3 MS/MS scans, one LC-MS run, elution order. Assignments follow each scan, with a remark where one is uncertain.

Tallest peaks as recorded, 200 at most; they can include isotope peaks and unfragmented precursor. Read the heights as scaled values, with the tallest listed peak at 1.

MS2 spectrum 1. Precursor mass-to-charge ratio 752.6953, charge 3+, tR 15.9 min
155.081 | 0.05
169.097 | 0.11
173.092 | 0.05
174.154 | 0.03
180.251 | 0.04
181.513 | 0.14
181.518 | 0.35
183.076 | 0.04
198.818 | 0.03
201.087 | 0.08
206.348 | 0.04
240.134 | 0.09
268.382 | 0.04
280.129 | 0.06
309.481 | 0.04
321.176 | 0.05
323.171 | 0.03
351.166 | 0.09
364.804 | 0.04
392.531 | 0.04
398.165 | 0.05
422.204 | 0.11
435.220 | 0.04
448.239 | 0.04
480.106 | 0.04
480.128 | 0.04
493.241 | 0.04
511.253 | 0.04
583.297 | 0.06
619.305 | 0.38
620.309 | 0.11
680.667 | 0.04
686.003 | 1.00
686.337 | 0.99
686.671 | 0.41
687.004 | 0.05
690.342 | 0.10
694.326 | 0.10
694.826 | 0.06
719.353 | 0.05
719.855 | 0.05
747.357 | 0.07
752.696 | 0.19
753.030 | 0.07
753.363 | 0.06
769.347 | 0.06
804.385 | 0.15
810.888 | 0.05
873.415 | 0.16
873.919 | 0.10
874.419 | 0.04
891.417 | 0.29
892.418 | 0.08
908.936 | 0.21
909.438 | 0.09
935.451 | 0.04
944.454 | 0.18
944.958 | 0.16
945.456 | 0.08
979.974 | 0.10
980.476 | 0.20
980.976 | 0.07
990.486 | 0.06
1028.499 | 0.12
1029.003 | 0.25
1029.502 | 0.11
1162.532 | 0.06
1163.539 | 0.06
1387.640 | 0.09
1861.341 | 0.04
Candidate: EAPAAATKEPQGDVSNAPSNSSK, secure, 99%
Modified residues: none
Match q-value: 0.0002
Source protein: HTH La-type RNA-binding domain-containing protein (CHLRE_10g441200v5, A0A2K3DAI3)
Protein positions: 81-103
Taxon: Chlamydomonas reinhardtii
Assignments: 686.003 = y21(3+), 686.337 = y21(3+) M+1, 686.671 = y21(3+) M+2, 619.305 = y6, 891.417 = y9, 1029.003 = y21(2+) M+1, 908.936 = y18(2+), 980.476 = y20(2+) M+1, 752.696 = precursor(3+), 944.454 = y19(2+), 873.415 = y17(2+), 944.958 = y19(2+) M+1, 804.385 = y8, 1028.499 = y21(2+), 422.204 = b5-H2O, 620.309 = y6 M+1, 1029.502 = y21(2+) M+2, 169.097 = int. AP, 979.974 = y20(2+), 694.326 = y14(2+), 873.919 = y17(2+) M+1, 690.342 = y7, 351.166 = b4-H2O, 240.134 = int. APA, 909.438 = y18(2+) M+1, 1387.640 = y14, 201.087 = b2, 892.418 = y9 M+1, 945.456 = y19(2+) M+2, 980.976 = y20(2+) M+2, 753.030 = precursor(3+) M+1, 280.129 = b3-H2O, 1163.539 = y12 M+1, 694.826 = y14(2+) M+1, 990.486 = y10, 753.363 = precursor(3+) M+2, 1162.532 = y12, 687.004 = y21(3+) M+3, 321.176 = y3, 398.165 = int. PQGD, 173.092 = a2, 183.076 = b2-H2O, 874.419 = y17(2+) M+2, 935.451 = y19-H2O(2+), 493.241 = b6-H2O, 511.253 = b6, 435.220 = y4

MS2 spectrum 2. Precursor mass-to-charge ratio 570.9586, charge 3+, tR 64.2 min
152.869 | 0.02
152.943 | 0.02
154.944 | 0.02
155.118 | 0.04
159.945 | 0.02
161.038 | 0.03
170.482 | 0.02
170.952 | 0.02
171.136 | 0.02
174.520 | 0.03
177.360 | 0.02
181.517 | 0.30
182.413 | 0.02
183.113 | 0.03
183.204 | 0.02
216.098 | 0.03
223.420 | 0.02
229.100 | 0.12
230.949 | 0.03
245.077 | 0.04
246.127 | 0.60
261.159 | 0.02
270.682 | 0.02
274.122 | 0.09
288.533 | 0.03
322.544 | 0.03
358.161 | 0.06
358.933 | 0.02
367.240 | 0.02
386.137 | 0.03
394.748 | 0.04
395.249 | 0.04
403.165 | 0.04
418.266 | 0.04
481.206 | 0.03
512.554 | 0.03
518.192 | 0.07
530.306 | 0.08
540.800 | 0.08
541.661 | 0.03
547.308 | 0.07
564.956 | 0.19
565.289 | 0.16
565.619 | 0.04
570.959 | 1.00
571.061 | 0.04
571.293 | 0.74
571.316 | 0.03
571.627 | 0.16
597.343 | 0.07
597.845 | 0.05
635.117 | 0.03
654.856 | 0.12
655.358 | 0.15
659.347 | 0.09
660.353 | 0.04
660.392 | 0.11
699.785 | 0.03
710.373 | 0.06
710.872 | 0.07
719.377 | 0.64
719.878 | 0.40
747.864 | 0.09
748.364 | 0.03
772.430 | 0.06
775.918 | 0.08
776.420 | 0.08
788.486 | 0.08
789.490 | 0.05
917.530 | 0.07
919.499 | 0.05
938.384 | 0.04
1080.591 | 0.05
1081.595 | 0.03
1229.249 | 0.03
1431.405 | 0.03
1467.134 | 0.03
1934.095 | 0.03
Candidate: C[Carbamidomethyl]LEDLYEKLEATVK, secure, 99%
Modified residues: carbamidomethylation on C1
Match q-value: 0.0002
Source protein: Uncharacterized protein (CHLRE_12g497200v5, A8JGM3)
Protein positions: 24-37
Taxon: Chlamydomonas reinhardtii
Assignments: 570.959 = precursor(3+), 571.293 = precursor(3+) M+1, 719.377 = y12(2+), 246.127 = a2, 719.878 = y12(2+) M+1, 564.956 = precursor-H2O(3+), 565.289 = precursor-H2O(3+) M+1, 571.627 = precursor(3+) M+2, 655.358 = y11(2+) M+1, 654.856 = y11(2+), 660.392 = y6, 274.122 = b2, 776.420 = y13(2+) M+1, 775.918 = y13(2+), 540.800 = y9(2+), 788.486 = y7, 917.530 = y8, 710.872 = y12-H2O(2+) M+1, 597.343 = y10(2+), 518.192 = b4, 547.308 = y5, 710.373 = y12-H2O(2+), 358.161 = int. LED, 1080.591 = y9, 597.845 = y10(2+) M+1, 789.490 = y7 M+1, 245.077 = int. ED, 418.266 = y4, 394.748 = y7(2+), 565.619 = precursor-H2O(3+) M+2, 403.165 = b3, 395.249 = y7(2+) M+1, 1081.595 = y9 M+1
Likely co-fragmented peptide: SQPEDYAFIENALGR, charge 3, m/z 570.61; its peaks: 216.098 = b2, 530.306 = y5, 659.347 = y6, 772.430 = y7, 919.499 = y8, 938.384 = b8

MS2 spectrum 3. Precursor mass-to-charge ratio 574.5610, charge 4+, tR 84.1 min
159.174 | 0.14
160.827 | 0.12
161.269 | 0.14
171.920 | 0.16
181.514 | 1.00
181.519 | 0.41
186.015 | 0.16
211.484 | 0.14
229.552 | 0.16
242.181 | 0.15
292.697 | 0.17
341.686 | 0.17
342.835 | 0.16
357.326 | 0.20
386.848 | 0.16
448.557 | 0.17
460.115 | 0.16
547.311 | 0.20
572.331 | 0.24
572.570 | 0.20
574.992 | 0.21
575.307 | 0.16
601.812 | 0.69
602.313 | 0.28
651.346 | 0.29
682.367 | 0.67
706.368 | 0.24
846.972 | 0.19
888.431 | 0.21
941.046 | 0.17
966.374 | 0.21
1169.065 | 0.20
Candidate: HFNVLALAQVSEDSLVHIFR, uncertain, 60%; alternatively other, uncertain, 40%
Assignments: 601.812 = y10(2+), 682.367 = b6, 651.346 = y11(2+), 602.313 = y10(2+) M+1, 572.331 = y4, 706.368 = y12-H2O(2+), 547.311 = b10(2+), 341.686 = b6(2+)

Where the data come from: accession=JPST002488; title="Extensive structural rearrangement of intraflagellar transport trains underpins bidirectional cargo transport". The specimen is from Chlamydomonas reinhardtii. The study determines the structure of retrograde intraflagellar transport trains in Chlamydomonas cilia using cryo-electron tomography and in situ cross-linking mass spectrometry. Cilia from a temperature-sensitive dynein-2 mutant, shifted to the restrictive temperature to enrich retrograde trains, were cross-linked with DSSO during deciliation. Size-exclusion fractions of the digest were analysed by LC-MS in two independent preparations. Sample details: strain: CC-4422 (dhc1b-3, mt+); genotype: dhc1b-3 temperature-sensitive dynein-2 heavy chain mutant; material: cilia; treatment: 34 °C for 10 hours, in situ DSSO cross-linking; medium: Tris-acetate-phosphate (TAP); extract: DSSO cross-linked peptides, size exclusion chromatography fraction; fraction: SEC C4. Protein cleavage by trypsin. The experiment used Orbitrap Eclipse as its mass spectrometer.